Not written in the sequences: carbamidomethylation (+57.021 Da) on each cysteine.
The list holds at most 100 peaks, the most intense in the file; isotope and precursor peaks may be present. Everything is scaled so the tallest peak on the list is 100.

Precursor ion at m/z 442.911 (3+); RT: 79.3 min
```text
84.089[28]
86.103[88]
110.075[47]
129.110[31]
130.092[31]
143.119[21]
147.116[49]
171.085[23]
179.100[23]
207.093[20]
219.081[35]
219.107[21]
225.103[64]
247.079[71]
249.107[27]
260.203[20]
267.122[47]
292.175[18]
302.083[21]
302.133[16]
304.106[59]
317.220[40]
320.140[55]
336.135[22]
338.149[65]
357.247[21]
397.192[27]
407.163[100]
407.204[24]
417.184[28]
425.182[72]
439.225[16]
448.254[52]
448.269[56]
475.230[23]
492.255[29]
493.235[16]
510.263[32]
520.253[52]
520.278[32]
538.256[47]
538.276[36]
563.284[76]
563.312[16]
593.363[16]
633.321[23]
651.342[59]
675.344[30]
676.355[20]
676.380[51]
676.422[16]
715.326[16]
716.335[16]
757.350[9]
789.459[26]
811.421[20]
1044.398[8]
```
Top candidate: AEHSILLDMGIK
Posterior probability: 99%
PTMs: none
Calculated mass: 1325.7013 Da
Share of listed intensity explained: 48%
Cleavages seen: 9 of 11
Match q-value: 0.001
Ion assignments: b4-H2O (407.163), y5 (563.284), b4 (425.182), b3 (338.149), b6 (651.342), b3-H2O (320.140), y4 (448.254), b5-H2O (520.253), y6 (676.380), y1 (147.116), immonium H (110.075), b5 (538.256), y3 (317.220), a5 (510.263), y1-NH3 (130.092), internal LDMG (417.184), a4 (397.192), y7 (789.459), b6-H2O (633.321), y2 (260.203)

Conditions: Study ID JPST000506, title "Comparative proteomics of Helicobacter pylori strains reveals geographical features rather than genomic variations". Experimental condition: organism: Helicobacter pylori. The proteins underwent trypsin digestion.